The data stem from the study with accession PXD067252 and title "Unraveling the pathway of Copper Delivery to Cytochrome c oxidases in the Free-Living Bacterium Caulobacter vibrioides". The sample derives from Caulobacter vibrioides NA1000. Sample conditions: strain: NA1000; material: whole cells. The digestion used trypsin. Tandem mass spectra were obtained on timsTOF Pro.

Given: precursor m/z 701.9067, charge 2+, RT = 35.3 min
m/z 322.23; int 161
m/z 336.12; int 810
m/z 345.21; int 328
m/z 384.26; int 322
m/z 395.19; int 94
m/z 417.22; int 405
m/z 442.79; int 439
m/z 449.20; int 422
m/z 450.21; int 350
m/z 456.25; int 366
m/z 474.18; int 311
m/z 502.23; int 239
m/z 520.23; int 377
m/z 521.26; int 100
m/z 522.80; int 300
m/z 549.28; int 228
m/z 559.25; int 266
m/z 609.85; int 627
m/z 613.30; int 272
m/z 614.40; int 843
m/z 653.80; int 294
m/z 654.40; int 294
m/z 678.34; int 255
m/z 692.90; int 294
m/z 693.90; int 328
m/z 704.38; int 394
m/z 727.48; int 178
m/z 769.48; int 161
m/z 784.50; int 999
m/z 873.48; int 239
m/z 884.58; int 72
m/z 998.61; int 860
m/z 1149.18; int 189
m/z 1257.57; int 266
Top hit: ALGYDVGLLRPTK
Match confidence: confident
Chemical formula: C64H107N17O18 | Precursor mass error: +0.6 ppm | Backbone bonds with an ion: 6 of 12 | Precursor neutral mass: 1401.799 Da
Explained peaks: y3 at 345.21 | y5 at 614.40 | y6 at 727.48 | y7 at 784.50 | y11++ at 609.85 | b5 at 520.23 | b5-H2O at 502.23 | precursor-H2O++ at 692.90